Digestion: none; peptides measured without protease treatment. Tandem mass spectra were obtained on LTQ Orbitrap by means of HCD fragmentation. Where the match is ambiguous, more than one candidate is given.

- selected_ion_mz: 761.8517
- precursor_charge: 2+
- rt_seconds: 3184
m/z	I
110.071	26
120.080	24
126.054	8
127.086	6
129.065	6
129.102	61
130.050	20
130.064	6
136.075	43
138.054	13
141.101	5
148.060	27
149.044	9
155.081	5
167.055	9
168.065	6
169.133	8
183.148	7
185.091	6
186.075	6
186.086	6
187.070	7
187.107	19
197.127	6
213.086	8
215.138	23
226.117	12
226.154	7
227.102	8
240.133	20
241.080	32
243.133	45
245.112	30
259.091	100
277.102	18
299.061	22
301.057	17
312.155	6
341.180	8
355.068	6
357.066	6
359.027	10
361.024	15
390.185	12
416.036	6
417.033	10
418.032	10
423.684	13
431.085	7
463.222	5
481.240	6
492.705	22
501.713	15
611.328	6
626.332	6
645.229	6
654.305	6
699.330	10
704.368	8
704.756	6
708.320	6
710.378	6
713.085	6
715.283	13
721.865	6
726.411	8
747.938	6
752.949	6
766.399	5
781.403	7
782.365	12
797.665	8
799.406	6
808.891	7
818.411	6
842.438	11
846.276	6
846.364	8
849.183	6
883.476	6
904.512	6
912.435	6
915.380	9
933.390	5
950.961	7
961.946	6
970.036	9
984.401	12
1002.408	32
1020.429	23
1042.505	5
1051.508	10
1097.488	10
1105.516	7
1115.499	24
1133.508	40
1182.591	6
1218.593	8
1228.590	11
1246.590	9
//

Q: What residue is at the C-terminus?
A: Glutamate, E.

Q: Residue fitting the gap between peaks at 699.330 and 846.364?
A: Peak-to-peak difference 147.034; matches methionine (M) with oxidation, residue mass 147.035.

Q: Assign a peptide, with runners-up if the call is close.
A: (pyro)-QKTGTAEM(ox)SSILEE
Match confidence: very strong, 99%

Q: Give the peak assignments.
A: 148.060 y1 +E; 277.102 y2 +E; 390.185 y3 +L; 240.133 b2 +(pyro)-QK; 341.180 b3 +T; 699.330 b7; 846.364 b8 +M(ox); 423.684 b8++; 933.390 b9 +S; 1020.429 b10 +S; 1133.508 b11 +I; 1246.590 b12 +L; 130.050 y1-H2O; 259.091 y2-H2O; 481.240 b5-H2O; 782.365 b8-CH4SO; 915.380 b9-H2O; 1002.408 b10-H2O; 501.713 b10-H2O++; 1115.499 b11-H2O; 1182.591 b12-CH4SO; 1228.590 b12-H2O; 1105.516 a11; 1218.593 a12